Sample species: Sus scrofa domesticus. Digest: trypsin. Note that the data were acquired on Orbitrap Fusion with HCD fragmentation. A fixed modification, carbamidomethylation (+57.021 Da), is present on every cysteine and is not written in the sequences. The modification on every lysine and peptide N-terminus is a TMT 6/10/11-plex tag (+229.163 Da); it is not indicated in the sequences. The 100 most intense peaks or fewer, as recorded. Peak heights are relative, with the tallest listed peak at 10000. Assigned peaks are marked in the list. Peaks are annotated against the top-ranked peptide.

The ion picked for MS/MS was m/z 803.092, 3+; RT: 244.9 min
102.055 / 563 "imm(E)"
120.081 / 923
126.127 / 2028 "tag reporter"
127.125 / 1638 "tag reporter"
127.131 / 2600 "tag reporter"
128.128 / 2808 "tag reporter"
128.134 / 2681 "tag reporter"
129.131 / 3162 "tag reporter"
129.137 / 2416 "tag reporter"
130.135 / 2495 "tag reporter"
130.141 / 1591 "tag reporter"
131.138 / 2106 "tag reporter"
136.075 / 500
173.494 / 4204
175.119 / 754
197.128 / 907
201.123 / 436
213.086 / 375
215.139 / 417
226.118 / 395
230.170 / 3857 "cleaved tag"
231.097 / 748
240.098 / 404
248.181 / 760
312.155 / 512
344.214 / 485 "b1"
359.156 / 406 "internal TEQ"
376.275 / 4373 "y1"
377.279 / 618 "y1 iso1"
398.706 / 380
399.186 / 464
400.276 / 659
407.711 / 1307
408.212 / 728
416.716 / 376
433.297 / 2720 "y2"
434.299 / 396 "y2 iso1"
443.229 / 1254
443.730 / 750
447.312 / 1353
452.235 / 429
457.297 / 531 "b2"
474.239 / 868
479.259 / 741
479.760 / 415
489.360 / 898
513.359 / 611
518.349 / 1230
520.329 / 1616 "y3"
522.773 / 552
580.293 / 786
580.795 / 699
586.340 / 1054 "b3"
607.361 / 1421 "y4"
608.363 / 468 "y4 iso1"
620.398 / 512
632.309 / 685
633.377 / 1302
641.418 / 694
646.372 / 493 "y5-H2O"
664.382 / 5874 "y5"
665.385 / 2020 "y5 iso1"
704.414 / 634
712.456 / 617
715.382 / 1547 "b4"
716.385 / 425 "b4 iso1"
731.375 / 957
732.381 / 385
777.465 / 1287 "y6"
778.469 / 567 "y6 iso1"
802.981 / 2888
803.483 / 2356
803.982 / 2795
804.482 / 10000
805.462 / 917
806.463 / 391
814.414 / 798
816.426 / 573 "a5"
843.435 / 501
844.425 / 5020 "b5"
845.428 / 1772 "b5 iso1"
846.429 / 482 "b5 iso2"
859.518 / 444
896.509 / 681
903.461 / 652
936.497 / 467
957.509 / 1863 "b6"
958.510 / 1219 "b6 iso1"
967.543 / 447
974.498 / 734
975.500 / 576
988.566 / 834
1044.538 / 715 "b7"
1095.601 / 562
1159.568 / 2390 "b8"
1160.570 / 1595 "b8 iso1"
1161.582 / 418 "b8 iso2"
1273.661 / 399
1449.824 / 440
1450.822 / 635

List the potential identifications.
NLQ[+0.9840]EEISDLTEQLGSSGK, probability 0.95

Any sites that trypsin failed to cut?
Zero missed sites.

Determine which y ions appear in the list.
y1, y2, y3, y4, y5 and y6.